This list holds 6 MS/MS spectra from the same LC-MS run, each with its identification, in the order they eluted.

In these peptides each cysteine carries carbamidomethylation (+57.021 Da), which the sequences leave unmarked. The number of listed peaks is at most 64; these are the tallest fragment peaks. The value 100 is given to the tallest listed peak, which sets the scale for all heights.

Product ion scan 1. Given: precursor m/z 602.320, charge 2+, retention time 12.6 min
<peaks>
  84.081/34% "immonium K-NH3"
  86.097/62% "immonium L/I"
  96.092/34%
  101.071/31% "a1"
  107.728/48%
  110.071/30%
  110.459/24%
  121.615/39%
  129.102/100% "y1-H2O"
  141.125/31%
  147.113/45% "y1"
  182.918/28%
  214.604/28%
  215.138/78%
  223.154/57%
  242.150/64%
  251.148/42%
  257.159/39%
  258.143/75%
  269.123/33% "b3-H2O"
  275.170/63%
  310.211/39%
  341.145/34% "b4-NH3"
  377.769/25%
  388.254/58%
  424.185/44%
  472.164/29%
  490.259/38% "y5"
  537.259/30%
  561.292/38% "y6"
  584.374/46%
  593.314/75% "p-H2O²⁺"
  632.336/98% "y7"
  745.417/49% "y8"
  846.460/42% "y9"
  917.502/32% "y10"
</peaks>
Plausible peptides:
#1 QSAATLAAGQGTK (99%)
Elemental formula: C49H86N16O19; Theoretical neutral mass: 1202.6255 Da; Matched intensity: 43%; Cleavages seen: 7 of 12; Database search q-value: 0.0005; Precursor neutral mass: 1202.625 Da

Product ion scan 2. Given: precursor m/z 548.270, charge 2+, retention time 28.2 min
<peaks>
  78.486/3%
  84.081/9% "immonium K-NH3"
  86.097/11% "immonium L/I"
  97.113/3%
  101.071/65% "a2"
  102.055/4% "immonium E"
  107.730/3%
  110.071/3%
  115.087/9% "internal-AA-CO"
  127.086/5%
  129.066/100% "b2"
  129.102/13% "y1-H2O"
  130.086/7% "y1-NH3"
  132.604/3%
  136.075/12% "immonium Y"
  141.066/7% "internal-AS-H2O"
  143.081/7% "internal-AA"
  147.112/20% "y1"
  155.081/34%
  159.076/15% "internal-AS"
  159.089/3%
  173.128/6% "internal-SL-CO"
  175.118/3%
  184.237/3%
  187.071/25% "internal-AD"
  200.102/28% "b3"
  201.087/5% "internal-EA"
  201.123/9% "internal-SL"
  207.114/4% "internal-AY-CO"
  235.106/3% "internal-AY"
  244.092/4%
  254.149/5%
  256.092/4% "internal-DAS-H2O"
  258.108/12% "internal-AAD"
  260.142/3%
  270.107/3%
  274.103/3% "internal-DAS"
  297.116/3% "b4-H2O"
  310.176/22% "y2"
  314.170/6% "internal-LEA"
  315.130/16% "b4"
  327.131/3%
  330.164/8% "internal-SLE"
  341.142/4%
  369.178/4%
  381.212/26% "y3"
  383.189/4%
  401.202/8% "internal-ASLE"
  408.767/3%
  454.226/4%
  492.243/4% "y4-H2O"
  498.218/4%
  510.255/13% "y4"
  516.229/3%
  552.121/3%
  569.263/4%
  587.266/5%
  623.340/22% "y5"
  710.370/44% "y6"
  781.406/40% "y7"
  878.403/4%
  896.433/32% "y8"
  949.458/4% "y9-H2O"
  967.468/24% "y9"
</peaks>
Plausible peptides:
#1 GAADASLEAYK (99%)
Elemental formula: C47H74N12O18; Theoretical neutral mass: 1094.5244 Da; Matched intensity: 84%; Cleavages seen: 9 of 10; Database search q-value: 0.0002; Precursor neutral mass: 1094.525 Da

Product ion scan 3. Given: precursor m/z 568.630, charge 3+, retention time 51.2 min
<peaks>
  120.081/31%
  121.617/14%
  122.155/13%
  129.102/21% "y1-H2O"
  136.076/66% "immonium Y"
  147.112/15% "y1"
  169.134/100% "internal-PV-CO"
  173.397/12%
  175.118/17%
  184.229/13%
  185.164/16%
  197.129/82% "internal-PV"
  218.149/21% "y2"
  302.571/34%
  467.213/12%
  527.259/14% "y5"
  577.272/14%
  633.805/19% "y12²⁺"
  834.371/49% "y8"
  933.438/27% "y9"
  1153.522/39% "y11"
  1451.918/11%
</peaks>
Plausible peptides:
#1 AGIPVIGYVGSYHGDAK (90%)
Elemental formula: C78H118N20O23; Theoretical neutral mass: 1702.8679 Da; Matched intensity: 71%; Cleavages seen: 7 of 16; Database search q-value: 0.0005; Precursor neutral mass: 1702.868 Da

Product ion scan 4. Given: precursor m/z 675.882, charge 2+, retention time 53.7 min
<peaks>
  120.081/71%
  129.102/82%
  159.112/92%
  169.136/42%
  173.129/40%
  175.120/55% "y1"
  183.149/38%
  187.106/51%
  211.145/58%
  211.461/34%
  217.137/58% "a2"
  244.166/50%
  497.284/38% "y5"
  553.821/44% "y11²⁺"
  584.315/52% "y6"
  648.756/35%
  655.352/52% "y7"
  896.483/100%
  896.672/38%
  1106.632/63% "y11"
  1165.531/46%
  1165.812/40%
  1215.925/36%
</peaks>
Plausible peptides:
#1 LMPLLQASPGPAR (99%)
Elemental formula: C60H103N17O16S; Theoretical neutral mass: 1349.7489 Da; Matched intensity: 30%; Cleavages seen: 5 of 12; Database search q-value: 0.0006; Precursor neutral mass: 1349.749 Da

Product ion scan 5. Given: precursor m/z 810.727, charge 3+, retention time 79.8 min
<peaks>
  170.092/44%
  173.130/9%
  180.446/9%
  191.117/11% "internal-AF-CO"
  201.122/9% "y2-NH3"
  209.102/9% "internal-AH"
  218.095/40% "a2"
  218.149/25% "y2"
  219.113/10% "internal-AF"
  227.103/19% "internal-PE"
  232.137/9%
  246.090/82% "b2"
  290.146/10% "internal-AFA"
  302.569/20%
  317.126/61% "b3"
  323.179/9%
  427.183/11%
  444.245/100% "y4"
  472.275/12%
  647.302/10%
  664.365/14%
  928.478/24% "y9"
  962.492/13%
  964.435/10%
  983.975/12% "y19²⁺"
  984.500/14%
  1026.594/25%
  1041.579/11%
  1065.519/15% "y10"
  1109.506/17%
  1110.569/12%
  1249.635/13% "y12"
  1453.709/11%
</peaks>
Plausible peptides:
#1 NMAFAFDIDGVLAHGNEAIPEAK (90%)
Elemental formula: C108H164N28O34S; Theoretical neutral mass: 2429.1685 Da; Matched intensity: 63%; Cleavages seen: 8 of 22; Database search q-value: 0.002; Precursor neutral mass: 2429.159 Da

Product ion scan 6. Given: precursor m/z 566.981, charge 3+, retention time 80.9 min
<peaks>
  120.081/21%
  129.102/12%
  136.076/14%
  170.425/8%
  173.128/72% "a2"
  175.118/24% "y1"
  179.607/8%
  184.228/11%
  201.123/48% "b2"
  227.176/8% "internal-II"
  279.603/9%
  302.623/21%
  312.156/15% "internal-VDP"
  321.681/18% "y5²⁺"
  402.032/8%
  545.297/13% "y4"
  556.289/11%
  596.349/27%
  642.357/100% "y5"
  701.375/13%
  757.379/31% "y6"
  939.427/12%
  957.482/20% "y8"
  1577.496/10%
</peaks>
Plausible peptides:
#1 SIIDTIVTVDPEQLR (90%)
Elemental formula: C74H127N19O26; Theoretical neutral mass: 1697.9200 Da; Matched intensity: 65%; Cleavages seen: 6 of 14; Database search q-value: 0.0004; Precursor neutral mass: 1697.921 Da

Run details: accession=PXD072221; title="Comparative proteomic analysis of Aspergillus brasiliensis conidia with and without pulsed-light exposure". Source organism: Aspergillus brasiliensis CBS 101740. Conditions of this sample: strain: CBS 101740; material: conidia; treatment: pulsed light; dose: 1.24 J/cm2. The digest was prepared with trypsin. MS/MS acquired on Q Exactive HF.